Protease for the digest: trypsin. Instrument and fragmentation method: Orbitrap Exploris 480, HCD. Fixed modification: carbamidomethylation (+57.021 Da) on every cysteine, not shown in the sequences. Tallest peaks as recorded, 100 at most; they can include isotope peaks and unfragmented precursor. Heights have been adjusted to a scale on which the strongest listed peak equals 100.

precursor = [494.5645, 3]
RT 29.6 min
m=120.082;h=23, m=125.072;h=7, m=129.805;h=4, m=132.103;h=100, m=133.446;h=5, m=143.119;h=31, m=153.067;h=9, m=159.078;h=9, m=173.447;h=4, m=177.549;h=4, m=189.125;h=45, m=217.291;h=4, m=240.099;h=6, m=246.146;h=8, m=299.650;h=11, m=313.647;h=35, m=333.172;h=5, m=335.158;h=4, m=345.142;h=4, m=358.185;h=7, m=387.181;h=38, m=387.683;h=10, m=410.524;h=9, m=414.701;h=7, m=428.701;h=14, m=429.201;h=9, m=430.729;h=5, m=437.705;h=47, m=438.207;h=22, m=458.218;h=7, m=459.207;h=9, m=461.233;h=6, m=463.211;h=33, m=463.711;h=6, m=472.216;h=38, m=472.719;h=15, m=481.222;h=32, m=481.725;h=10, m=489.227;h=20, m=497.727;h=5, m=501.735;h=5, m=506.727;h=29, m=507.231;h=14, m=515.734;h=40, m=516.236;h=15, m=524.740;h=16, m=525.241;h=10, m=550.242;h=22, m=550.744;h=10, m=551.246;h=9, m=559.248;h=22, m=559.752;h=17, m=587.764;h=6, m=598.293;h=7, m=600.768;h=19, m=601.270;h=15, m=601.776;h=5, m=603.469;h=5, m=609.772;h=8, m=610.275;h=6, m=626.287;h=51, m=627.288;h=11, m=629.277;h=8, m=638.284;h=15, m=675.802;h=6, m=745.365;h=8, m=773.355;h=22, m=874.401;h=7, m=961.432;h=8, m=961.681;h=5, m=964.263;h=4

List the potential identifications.
RSNMHFTSSSTGGL
Confidence: 0.99

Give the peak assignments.
132.103: y1
626.287: b5
437.705: b7 2+
189.125: y2
515.734: b9-H2O 2+
472.216: b8-H2O 2+
387.181: b6 2+
313.647: b5 2+
481.222: b8 2+
120.082: imm F
438.207: b7 2+ M+1
773.355: b6
559.248: b10-H2O 2+
489.227: b4
559.752: b10-H2O 2+ M+1
524.740: b9 2+
472.719: b8-H2O 2+ M+1
516.236: b9-H2O 2+ M+1
638.284: b12-H2O 2+
428.701: b7-H2O 2+
627.288: b5 M+1
525.241: b9 2+ M+1
481.725: b8 2+ M+1
387.683: b6 2+ M+1
159.078: TG internal
429.201: b7-H2O 2+ M+1
961.432: b8
745.365: a6
609.772: b11-H2O 2+
246.146: y3
874.401: b7
598.293: a5
358.185: b3
610.275: b11-H2O 2+ M+1
461.233: a4
675.802: b13 2+

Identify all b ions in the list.
b3, b4, b5, b6, b7, b8, b9 and b13.

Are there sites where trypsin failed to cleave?
The missed-cleavage count is 1, with no cut after R1.

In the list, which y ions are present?
y1, y2 and y3.

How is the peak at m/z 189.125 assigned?
The peak at m/z 189.125 is assigned to y2, which represents the last 2 residues (GL), charge 1+.